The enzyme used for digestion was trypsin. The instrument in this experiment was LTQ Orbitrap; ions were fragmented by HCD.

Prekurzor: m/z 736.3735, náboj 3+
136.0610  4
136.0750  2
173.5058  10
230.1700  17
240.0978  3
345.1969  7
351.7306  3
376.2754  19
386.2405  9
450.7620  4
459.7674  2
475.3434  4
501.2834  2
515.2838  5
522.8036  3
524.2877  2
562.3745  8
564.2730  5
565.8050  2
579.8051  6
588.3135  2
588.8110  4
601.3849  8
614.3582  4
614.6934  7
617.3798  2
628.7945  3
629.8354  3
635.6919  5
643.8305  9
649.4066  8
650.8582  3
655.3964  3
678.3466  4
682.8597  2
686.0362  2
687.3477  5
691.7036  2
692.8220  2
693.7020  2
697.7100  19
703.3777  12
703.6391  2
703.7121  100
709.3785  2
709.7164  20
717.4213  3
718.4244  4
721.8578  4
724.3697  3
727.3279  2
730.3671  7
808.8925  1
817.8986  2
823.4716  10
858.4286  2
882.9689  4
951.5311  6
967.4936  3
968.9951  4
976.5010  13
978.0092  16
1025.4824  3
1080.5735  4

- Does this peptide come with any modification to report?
  Affirmative: a TMT 6/10/11-plex tag on the N-terminus, a TMT 6/10/11-plex tag on K2, phosphorylation on S3 and a TMT 6/10/11-plex tag on K13.

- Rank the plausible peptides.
  [TMT6plex]-DK[TMT6plex]S[Phospho]EEEQSSSSVK[TMT6plex]
Reliability: 99%
Could also be: -

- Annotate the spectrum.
  703.7121 → parent-98(3+)
376.2754 → y1
230.1700 → whole tag
823.4716 → y6
386.2405 → b3-98(2+)
643.8305 → b7-98(2+)
562.3745 → y3
649.4066 → y4
730.3671 → parent-18(3+)
345.1969 → b1
579.8051 → b6-98(2+)
951.5311 → y7
564.2730 → b5(2+)
515.2838 → b5-98(2+)
687.3477 → b8-98(2+)
475.3434 → y2
882.9689 → y12-98(2+)
450.7620 → b4-98(2+)
718.4244 → y5-18
1080.5735 → y8
351.7306 → b2(2+)
628.7945 → b6(2+)
817.8986 → b11-98(2+)
692.8220 → b7(2+)
727.3279 → b8-18(2+)